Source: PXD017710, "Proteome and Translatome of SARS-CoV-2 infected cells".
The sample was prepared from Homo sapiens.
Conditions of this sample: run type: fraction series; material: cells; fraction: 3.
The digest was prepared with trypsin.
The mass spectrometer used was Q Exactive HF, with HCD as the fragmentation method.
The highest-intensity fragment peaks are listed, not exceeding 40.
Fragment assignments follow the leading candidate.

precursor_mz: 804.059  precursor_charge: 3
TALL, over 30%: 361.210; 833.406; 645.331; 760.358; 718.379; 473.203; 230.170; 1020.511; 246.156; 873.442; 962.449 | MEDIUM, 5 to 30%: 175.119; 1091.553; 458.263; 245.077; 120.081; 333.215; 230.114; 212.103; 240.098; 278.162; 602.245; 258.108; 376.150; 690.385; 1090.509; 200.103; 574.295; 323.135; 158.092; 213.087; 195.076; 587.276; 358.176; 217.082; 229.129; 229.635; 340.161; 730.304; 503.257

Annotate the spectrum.
361.210 (b1); 833.406 (b5); 645.331 (y6); 760.358 (y7); 718.379 (b4); 473.203 (internal PPYD); 230.170 (tag ion); 1020.511 (y9); 246.156 (y2); 873.442 (y8); 962.449 (b6); 175.119 (y1); 1091.553 (y10); 458.263 (b2); 245.077 (internal DE); 120.081 (imm. F); 333.215 (a1); 230.114 (internal QT); 212.103 (internal QT-H2O); 240.098 (internal EQ-H2O); 602.245 (internal PPYDE); 258.108 (internal EQ); 376.150 (internal PYD); 690.385 (a4); 1090.509 (b7); 200.103 (internal QA); 574.295 (y5); 158.092 (y1-NH3); 358.176 (y3-NH3); 217.082 (internal DE-CO); 229.129 (y2-NH3); 730.304 (internal PPYDEQ); 503.257 (y4)

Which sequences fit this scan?
(+229.16)-MPPYDEQTQAFIDAAQEAR (secure, 99%)

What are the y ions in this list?
y1, y2, y4, y5, y6, y7, y8, y9 and y10.

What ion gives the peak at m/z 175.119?
The m/z 175.119 peak is y1, meaning the last residue (R), charge 1+.

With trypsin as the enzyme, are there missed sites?
Zero.

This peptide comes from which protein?
Glucosidase 2 subunit beta (PRKCSH, P14314), residues 356 to 374.